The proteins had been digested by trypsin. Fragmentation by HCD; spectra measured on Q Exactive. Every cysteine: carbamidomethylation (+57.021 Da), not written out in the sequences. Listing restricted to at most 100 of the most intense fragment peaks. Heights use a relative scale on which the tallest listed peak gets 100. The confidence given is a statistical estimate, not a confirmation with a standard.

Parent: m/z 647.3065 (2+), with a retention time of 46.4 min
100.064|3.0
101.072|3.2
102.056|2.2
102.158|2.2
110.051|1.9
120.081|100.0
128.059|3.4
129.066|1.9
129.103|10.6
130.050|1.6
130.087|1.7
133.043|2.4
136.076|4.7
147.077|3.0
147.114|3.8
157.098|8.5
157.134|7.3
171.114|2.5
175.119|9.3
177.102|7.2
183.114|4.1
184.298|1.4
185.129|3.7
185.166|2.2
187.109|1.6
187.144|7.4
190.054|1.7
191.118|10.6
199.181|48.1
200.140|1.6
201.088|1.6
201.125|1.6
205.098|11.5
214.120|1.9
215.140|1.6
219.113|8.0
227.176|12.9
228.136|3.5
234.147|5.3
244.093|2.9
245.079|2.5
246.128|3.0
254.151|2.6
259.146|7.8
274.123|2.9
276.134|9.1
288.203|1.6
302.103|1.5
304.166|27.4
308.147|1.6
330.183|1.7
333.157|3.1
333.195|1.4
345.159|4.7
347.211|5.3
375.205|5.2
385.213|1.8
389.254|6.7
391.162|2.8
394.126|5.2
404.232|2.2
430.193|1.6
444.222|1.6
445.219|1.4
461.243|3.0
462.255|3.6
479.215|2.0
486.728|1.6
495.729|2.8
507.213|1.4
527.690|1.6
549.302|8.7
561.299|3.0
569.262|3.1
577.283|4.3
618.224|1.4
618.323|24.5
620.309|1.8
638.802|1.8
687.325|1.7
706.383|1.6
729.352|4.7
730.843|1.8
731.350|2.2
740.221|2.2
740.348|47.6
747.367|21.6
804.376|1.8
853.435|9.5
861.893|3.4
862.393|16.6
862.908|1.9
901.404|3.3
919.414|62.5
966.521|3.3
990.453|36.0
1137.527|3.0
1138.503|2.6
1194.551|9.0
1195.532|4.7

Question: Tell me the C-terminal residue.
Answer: Arginine (R)

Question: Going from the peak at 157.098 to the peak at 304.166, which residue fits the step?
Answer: The gap is 147.068, which matches phenylalanine (F), residue mass 147.068.

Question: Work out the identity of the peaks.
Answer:
int. AG-28: 101.072
imm. E: 102.056
imm. F: 120.081
int. AG: 129.066
a2: 129.103
b2: 157.098
y1: 175.119
int. GF-28: 177.102
int. TI-28: 187.144
int. FA-28: 191.118
int. GF: 205.098
int. TI: 215.140
int. FA: 219.113
int. AGD: 244.093
int. DE: 245.079
int. GFA: 276.134
y2: 288.203
b3: 304.166
int. GFAG: 333.157
a4: 347.211
b4: 375.205
y3: 389.254
int. FAGD: 391.162
y10-18^2: 486.728
y10^2: 495.729
y5: 561.299
y11^2: 569.262
y6: 618.323
precursor-17^2: 638.802
y7-18: 729.352
y7: 747.367
y8: 862.393
y9-18: 901.404
y9: 919.414
y10: 990.453
y11: 1137.527
y12: 1194.551

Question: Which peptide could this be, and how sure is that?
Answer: VGFAGDEGGDTIR
Conf.: 99%

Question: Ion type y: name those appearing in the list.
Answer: y1, y2, y3, y5, y6, y7, y8, y9, y10, y11 and y12.